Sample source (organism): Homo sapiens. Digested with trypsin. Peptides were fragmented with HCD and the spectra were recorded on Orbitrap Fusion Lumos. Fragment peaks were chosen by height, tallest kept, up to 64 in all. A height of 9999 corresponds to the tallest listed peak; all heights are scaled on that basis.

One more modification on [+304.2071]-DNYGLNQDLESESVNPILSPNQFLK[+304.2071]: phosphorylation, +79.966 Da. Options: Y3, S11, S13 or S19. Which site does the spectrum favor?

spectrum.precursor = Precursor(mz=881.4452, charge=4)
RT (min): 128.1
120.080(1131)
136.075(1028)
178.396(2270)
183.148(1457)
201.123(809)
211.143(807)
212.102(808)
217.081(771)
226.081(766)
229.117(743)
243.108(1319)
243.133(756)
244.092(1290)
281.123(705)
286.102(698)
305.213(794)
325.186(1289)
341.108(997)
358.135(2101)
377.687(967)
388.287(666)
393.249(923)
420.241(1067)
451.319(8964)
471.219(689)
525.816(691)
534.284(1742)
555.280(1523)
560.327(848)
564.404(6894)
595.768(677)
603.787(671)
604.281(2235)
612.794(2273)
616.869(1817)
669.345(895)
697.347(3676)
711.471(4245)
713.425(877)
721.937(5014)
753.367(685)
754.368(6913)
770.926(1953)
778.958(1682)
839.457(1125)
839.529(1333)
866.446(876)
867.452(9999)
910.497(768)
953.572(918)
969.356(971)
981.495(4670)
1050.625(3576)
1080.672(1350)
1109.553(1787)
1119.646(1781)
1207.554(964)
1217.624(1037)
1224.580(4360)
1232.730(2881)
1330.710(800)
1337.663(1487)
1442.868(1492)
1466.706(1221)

The modification lies on S19, hence [+304.2071]-DNYGLNQDLESESVNPILS[+79.9663]PNQFLK[+304.2071]. ion(s): y10++ at 770.926, y7 at 1217.624 and y8 at 1330.710 | fits: S19 | does not fit: S13. ion(s): y10++ at 770.926, y7 at 1217.624 and y8 at 1330.710 | fits: S19 | does not fit: S11. The fragment evidence, b4 at 754.368, b5 at 867.452 and b6 at 981.495, agrees with S19 but not with Y3.

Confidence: confident
Peak identities: imm. F 120.08, imm. Y 136.08, internal PI-CO 183.15, internal DL-CO 201.12, internal PI 211.14, internal NP 212.10, internal ES 217.08, internal DL 229.12, internal NQ 243.11, internal LE 243.13, internal QD 244.09, cleaved tag 305.21, internal NPI 325.19, internal NQD 358.14, b1 420.24, y1 451.32, internal LNQD 471.22, y6++ 525.82, b2 534.28, y7-H3PO4++ 560.33, y2 564.40, y8-H3PO4++ 616.87, a3 669.35, b3 697.35, y3 711.47, y10-H3PO4++ 721.94, b4 754.37, y10++ 770.93, y11-H3PO4++ 778.96, a5 839.46, y4 839.53, b5 867.45, y5 953.57, b6 981.50, y6 1050.63, b7 1109.55, y7-H3PO4 1119.65, b8-NH3 1207.55, y7 1217.62, b8 1224.58, y8-H3PO4 1232.73, y8 1330.71, b9 1337.66, y10-H3PO4 1442.87, b10 1466.71